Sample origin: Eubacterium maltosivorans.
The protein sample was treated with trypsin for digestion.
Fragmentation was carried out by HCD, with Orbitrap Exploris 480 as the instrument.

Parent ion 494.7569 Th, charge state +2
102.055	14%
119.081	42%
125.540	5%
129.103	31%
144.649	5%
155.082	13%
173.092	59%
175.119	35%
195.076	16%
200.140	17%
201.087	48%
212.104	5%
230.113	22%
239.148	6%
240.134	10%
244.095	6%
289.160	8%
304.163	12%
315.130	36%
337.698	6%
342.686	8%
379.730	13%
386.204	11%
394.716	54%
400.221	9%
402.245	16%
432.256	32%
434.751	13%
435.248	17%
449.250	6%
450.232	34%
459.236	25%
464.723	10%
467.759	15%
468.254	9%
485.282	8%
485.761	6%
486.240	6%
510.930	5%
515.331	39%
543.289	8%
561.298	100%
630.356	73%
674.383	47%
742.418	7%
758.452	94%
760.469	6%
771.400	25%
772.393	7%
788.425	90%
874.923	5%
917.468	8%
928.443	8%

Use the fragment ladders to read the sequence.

Precursor neutral mass is 987.499 Da (m/z 494.7569, charge state 2+).

We read the y series from the C-terminus, starting from water plus a proton (19.018):
y1 175.119: +156.101 = R
y2 304.163: +129.044 = E
y3 432.256: +128.093 = K
y4 561.298: +129.042 = E
y5 674.383: +113.085 = L/I
y6 788.425: +114.042 = N
y7 917.468: +129.043 = E
From the last y ion to the intact peptide (MH+): 71.04 = A

The b series goes from the N-terminus, and its starting value is a proton (1.007):
b2 201.087: +200.080 = a gap that fits A + E, or C + P (order open)
b3 315.130: +114.043 = N

The peptide comes out as AENIEKER, calculated mass 987.499 Da. The masses do not tell L from I, so that choice is not read from the ladders.

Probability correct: 99%
Peak annotations: 102.06: immonium E, 173.09: a2, 175.12: y1, 201.09: b2, 244.10: int EN, 304.16: y2, 315.13: b3, 337.70: y5++, 386.20: y6-NH3++, 394.72: y6++, 432.26: y3, 450.23: y7-H2O++, 459.24: y7++, 486.24: parent-NH3++, 543.29: y4-H2O, 561.30: y4, 674.38: y5, 771.40: y6-NH3, 788.43: y6, 917.47: y7